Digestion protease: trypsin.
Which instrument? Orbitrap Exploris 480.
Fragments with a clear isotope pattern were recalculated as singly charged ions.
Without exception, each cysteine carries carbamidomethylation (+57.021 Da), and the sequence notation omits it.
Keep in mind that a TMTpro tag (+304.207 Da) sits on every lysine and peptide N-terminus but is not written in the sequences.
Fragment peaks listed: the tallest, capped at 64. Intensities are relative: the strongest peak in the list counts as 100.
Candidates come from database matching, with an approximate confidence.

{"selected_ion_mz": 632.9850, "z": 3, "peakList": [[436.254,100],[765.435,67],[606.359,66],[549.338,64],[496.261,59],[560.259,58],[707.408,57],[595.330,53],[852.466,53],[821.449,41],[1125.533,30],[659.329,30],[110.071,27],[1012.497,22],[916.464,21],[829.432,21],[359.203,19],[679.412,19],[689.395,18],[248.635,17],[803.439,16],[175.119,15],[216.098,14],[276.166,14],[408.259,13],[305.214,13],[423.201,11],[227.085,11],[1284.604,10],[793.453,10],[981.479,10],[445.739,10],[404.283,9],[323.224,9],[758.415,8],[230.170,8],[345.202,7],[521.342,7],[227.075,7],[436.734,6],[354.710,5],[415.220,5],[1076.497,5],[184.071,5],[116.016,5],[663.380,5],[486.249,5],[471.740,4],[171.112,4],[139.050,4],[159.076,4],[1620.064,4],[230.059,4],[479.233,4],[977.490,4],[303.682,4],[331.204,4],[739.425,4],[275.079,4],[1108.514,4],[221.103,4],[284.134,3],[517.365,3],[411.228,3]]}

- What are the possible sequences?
  MIGTNCSGLVHM[Oxidation]TR
How sure: 0.99

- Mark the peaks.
  175.12 y1
276.17 y2
423.20 y3
560.26 y4
659.33 y5
829.43 y7
415.22 y7 2+
916.46 y8
1076.50 y9
436.25 b1
549.34 b2
606.36 b3
707.41 b4
821.45 b5
981.48 b6
1125.53 b8
359.20 y3-CH4SO
496.26 y4-CH4SO
595.33 y5-CH4SO
765.44 y7-CH4SO
852.47 y8-CH4SO
1012.50 y9-CH4SO
1284.60 y12-CH4SO
689.40 b4-H2O
803.44 b5-H2O
1108.51 b8-NH3
408.26 a1
521.34 a2
679.41 a4
793.45 a5
159.08 GT internal
171.11 IG internal
216.10 TN internal
275.08 NC internal
110.07 imm. H
305.21 intact tag